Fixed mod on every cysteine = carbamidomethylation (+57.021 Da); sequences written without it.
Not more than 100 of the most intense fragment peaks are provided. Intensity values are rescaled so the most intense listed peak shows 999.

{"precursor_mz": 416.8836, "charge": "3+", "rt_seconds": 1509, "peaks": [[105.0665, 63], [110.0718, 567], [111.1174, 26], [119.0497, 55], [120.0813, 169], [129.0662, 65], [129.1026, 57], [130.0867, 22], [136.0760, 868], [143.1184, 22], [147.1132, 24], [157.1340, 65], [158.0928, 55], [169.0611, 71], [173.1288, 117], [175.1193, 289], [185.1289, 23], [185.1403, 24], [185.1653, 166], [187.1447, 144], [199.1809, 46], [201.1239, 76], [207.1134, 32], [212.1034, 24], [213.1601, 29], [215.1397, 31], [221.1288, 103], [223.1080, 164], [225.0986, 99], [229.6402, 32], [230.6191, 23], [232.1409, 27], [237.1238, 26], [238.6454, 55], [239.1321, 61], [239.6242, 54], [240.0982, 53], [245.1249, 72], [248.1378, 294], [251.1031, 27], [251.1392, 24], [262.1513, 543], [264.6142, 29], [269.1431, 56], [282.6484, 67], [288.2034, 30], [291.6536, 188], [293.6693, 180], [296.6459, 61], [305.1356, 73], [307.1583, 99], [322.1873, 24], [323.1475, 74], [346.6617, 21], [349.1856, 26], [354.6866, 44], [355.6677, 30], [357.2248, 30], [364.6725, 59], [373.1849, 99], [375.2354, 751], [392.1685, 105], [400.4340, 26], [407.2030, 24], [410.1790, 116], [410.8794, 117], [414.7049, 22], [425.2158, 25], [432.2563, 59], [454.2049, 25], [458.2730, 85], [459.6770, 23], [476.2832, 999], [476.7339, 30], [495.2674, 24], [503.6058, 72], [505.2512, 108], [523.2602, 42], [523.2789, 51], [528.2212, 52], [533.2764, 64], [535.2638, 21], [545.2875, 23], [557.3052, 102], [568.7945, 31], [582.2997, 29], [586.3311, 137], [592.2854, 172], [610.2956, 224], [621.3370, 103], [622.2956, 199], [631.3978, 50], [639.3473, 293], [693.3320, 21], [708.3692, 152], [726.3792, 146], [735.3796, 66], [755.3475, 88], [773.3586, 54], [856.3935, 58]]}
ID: GQHSISYTLSR [0.99]
Modifications: none; Molecular formula: C53H85N17O18; Monoisotopic mass: 1247.6258 Da
Peak annotations:
y1 175.1193
y2 262.1513
y3 375.2354
y4 476.2832
y4 2+ 238.6454
y5 639.3473
y6 726.3792
b3 323.1475
b4 410.1790
b5 523.2602
b6 610.2956
b7 773.3586
y2-NH3 245.1249
y3-H2O 357.2248
y4-H2O 458.2730
y4-H2O 2+ 229.6402
y5-H2O 621.3370
y6-H2O 708.3692
y6-H2O 2+ 354.6866
y9-H2O 2+ 523.2789
b2-NH3 169.0611
b3-H2O 305.1356
b4-H2O 392.1685
b5-H2O 505.2512
b6-H2O 592.2854
b6-H2O 2+ 296.6459
b7-H2O 755.3475
b8-H2O 856.3935
a2 158.0928
a5 495.2674
a6 582.2997
precursor-H2O 3+ 410.8794
internal SI-CO 173.1288
internal TL-CO 187.1447
internal SI 201.1239
internal TL 215.1397
internal SY-CO 223.1080
internal HS 225.0986
internal SY 251.1031
internal HSIS 425.2158
imm H 110.0718
imm Y 136.0760

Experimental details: This one is from Homo sapiens. Sample conditions: strain: U2OS; material: cells; method: Q Exactive HF; fraction: F4. The enzyme used for digestion was trypsin. Fragmentation used: HCD.